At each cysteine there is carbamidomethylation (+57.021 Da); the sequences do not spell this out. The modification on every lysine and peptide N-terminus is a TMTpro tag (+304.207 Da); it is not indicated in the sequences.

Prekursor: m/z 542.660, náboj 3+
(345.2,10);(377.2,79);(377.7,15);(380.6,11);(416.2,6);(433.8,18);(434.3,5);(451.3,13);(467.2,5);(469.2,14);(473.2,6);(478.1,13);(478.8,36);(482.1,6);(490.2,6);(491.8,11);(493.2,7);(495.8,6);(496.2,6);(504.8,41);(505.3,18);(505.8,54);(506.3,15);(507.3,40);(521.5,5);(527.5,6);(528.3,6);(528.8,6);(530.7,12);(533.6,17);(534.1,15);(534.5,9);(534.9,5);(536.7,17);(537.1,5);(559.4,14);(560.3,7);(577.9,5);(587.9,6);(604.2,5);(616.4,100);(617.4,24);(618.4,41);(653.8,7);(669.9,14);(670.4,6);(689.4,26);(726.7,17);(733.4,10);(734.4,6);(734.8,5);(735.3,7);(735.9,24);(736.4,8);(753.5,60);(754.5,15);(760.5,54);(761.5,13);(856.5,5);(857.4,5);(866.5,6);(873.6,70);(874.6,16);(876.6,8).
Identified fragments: 559.4: y5, 616.4: y6, 753.5: y7, 377.2: y7^2, 866.5: y8, 433.8: y8^2, 469.2: y9^2, 504.8: y10^2, 618.4: b3, 689.4: b4, 760.5: b5, 873.6: b6, 505.8: b7^2, 577.9: b9^2, 669.9: b11^2, 726.7: b12^2, 736.4: y7-NH3, 536.7: precursor-H2O^3, 617.4: y6 M+1, 754.5: y7 M+1, 761.5: b5 M+1, 874.6: b6 M+1
Putative peptide: LAEAALHGSALLR (confidence 99%)
Chemical formula: C66[13C]7H125N19[15N]2O20
Theoretical neutral mass: 1624.9585 Da
Matched intensity: 63%
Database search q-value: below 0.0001
Species: Streptomyces formicae

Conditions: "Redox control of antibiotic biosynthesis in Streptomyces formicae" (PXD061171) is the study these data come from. The material is from Streptomyces formicae. Protease for the digest: trypsin. Acquisition details: instrument Orbitrap Eclipse, fragmentation CID. MS2 resolution: low (0.5 m/z tolerance).